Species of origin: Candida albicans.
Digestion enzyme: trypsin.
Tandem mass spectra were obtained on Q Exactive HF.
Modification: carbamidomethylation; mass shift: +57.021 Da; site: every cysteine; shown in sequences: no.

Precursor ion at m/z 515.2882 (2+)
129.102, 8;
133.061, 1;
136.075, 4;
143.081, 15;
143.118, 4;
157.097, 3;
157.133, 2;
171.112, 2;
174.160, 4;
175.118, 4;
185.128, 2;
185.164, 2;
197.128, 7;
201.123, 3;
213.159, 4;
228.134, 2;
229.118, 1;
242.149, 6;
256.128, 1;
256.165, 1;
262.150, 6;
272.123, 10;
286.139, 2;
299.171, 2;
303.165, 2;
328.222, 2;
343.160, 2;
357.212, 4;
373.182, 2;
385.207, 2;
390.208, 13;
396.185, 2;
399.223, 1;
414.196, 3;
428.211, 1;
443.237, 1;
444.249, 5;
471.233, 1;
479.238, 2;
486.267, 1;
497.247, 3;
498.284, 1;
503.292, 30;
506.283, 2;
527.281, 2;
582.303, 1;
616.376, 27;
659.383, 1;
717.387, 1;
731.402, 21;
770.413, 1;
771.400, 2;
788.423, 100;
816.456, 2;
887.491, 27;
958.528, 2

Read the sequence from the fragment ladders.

Neutral precursor mass: 1028.562 Da, from m/z 515.2882 at charge 2+.

Series: y; read from: C-terminus; start: water plus a proton (19.018):
y1 175.118: +156.100 = R
y2 262.150: +87.032 = S
y3 390.208: +128.058 = Q
y4 503.292: +113.084 = L/I
y5 616.376: +113.084 = L/I
y6 731.402: +115.026 = D
y7 788.423: +57.021 = G
y8 887.491: +99.068 = V
y9 958.528: +71.037 = A
From the final y ion to the whole peptide (MH+): 71.04 = A

Beginning at a proton (1.007), read the b ions from the N-terminus:
b2 143.081: +142.074 = maybe A + A
b3 242.149: +99.068 = V
b4 299.171: +57.022 = G
b5 414.196: +115.025 = D
b6 527.281: +113.085 = L/I

This spectrum was matched to AAVGDILQSR, which has a computed mass of 1028.561 Da. Telling L from I takes more than these masses.

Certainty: almost certain, 99%
Interpreted peaks: y1 = 175.118 | y2 = 262.150 | y3 = 390.208 | y4 = 503.292 | y5 = 616.376 | y6 = 731.402 | y7 = 788.423 | y8 = 887.491 | y8 2+ = 444.249 | y9 = 958.528 | b2 = 143.081 | b3 = 242.149 | b4 = 299.171 | b5 = 414.196 | b6 = 527.281 | y3-NH3 = 373.182 | y4-NH3 = 486.267 | y7-H2O = 770.413 | y7-NH3 = 771.400 | b5-H2O = 396.185 | prec-H2O 2+ = 506.283 | internal VG-CO = 129.102 | internal AV-CO = 143.118 | internal VG = 157.097 | internal AV = 171.112 | internal DI-CO = 201.123 | internal AVG = 228.134 | internal DI = 229.118 | internal VGD = 272.123 | internal GDI = 286.139 | internal AVGD = 343.160 | internal VGDI = 385.207 | internal GDIL = 399.223